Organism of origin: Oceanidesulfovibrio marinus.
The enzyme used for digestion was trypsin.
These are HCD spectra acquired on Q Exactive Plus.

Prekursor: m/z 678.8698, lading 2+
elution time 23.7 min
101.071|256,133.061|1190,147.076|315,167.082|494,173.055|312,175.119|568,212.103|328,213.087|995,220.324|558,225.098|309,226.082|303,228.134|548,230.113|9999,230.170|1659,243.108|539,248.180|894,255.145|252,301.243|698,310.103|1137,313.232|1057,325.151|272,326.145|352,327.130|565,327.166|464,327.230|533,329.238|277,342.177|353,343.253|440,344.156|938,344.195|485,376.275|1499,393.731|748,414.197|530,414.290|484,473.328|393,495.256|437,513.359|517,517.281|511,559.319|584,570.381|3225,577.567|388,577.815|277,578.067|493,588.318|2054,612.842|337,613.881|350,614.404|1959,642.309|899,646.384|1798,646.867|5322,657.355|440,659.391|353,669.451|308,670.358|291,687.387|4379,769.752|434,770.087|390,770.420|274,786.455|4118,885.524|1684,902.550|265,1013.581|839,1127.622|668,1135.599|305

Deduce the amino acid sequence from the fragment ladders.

The precursor sits at m/z 678.8698 with charge 2+, so the neutral mass is 1355.725 Da.

y-ion ladder, read starting at the C-terminus, from H2O plus a proton (19.018):
y1 133.061: +114.043 = N
y2 230.113: +97.052 = P
y3 344.156: +114.043 = N
Delta mass, final y ion to intact peptide (MH+): 1012.58 = an unread stretch

b ladder (N-terminus first), start = proton (1.007):
b 517.281: +516.274 = possibly T + W, after taking off the terminal +229.16
b 588.318: +71.037 = A
b 687.387: +99.069 = V
b 786.455: +99.068 = V
b 885.524: +99.069 = V
b 1013.581: +128.057 = Q
b 1127.622: +114.041 = N
Gap between the last b ion and the whole peptide (MH+, less water): 211.10 = possibly N + P

So far the sequence reads [516.274]AVVVQNPN, with masses in place of the unread parts.

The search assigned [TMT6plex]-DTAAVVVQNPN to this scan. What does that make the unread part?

516.274: [TMT6plex]-DTA, 516.275 by calculation
Peptide mass: 1355.725 Da (calculated).

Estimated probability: 99%
What each peak is: 133.061 y1 | 230.113 y2 | 344.156 y3 | 517.281 b3 | 588.318 b4 | 687.387 b5 | 786.455 b6 | 885.524 b7 | 1013.581 b8 | 1127.622 b9 | 212.103 y2-H2O | 213.087 y2-NH3 | 326.145 y3-H2O | 327.130 y3-NH3 | 659.391 a5 | 228.134 int. VQ | 243.108 int. QN | 342.177 int. VQN | 101.071 Imm-Q | 230.170 whole tag